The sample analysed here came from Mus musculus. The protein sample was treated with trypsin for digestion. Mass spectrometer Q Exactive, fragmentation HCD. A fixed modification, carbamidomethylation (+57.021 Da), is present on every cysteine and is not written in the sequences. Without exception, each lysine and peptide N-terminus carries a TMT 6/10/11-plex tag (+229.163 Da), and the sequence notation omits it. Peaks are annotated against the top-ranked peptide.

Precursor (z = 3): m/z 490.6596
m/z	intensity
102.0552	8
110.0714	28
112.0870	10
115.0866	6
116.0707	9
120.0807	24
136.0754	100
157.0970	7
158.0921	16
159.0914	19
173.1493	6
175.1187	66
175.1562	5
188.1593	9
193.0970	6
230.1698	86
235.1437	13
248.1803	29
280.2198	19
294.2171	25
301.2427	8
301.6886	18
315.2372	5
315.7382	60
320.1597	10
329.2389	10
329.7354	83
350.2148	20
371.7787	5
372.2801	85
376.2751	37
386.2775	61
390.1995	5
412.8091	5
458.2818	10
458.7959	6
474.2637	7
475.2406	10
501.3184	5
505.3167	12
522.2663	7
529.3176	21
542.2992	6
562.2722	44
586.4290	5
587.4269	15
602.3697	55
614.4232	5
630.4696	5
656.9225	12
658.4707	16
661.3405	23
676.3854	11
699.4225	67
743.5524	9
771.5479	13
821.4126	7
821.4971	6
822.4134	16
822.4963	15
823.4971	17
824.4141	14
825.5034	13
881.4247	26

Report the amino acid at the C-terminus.
Lysine (K)

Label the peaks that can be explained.
376.2751 (y1+), 505.3167 (y2+), 602.3697 (y3+), 301.6886 (y3++), 699.4225 (y4+), 350.2148 (y4++), 587.4269 (b1+), 294.2171 (b1++), 329.7354 (b2++), 771.5479 (b3+), 386.2775 (b3++), 630.4696 (a2+), 743.5524 (a3+), 102.0552 (immonium E), 230.1698 (tag ion)

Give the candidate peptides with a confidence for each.
KALPPEK
Reliability: confident

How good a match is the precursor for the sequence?
The error is -1.1 ppm, given a calculated m/z of 490.6601.

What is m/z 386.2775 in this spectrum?
Assignment for m/z 386.2775: b3++, i.e. the first 3 residues (KAL), charge 2+.